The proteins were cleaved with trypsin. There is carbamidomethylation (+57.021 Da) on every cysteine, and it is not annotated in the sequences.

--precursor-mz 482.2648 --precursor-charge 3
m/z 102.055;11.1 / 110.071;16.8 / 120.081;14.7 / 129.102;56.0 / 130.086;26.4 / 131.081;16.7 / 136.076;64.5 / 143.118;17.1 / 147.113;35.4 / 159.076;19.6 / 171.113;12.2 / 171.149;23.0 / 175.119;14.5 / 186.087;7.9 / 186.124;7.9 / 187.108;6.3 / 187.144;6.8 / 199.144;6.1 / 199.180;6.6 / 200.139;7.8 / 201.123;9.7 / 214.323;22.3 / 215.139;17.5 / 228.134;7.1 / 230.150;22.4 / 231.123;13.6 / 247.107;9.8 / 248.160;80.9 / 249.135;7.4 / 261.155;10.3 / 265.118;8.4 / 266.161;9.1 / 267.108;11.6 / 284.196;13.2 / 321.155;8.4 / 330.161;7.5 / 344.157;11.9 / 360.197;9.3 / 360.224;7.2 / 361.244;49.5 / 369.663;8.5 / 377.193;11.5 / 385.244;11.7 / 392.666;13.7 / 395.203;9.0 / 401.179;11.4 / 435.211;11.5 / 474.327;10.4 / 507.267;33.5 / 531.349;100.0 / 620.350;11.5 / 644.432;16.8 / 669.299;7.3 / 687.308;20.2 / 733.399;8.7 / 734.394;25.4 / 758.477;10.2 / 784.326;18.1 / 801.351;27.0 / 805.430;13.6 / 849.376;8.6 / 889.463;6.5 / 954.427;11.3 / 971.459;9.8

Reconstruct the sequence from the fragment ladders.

With a charge of 3+, the precursor at m/z 482.2648 amounts to 1443.773 Da as a neutral molecule.

We read the y series from the C-terminus, starting from water plus a proton (19.018):
y1 147.113: +128.095 = K
y2 248.160: +101.047 = T
y3 361.244: +113.084 = L/I
y4 474.327: +113.083 = L/I
y5 531.349: +57.022 = G
y6 644.432: +113.083 = L/I
y7 758.477: +114.045 = N
Gap from the last y ion to MH+: 686.30 = a gap, not read here

Start at 1.007 (a proton) and follow the b series from the N-terminus:
b2 266.161: +265.154 = a gap that fits H + K (order open)
b3 395.203: +129.042 = E
b5 687.308: +292.105 = a gap that fits E + Y (order open)
b6 801.351: +114.043 = N
b8 971.459: +170.108 = a gap that fits A + V, or G + L/I (order open)

Reading, N- to C-terminus: {265.154}E{292.105}NLGLLTK (unresolved stretches are given as masses). L stands for leucine or isoleucine, which have the same mass.

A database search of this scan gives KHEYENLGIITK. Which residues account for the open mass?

KH accounts for the 265.154 gap (calc. 265.154).
YE accounts for the 292.105 gap (calc. 292.106).
Whole peptide: calculated 1443.772 Da, measured 1443.773.

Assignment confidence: confident, 99%
Peak assignments: 102.06 = immonium E, 110.07 = immonium H, 129.10 = y1-H2O, 130.09 = y1-NH3, 136.08 = immonium Y, 143.12 = internal LG-CO, 147.11 = y1, 171.11 = internal LG, 187.14 = internal IT-CO, 200.14 = internal NL-CO, 215.14 = internal IT, 228.13 = internal NL, 230.15 = y2-H2O, 248.16 = y2, 249.14 = b2-NH3, 266.16 = b2, 267.11 = internal HE, 284.20 = internal LGI, 344.16 = b5^2+, 361.24 = y3, 377.19 = b3-H2O, 385.24 = internal GIIT, 392.67 = b6-NH3^2+, 395.20 = b3, 401.18 = b6^2+, 474.33 = y4, 531.35 = y5, 644.43 = y6, 669.30 = b5-H2O, 687.31 = b5, 758.48 = y7, 784.33 = b6-NH3, 801.35 = b6, 954.43 = b8-NH3, 971.46 = b8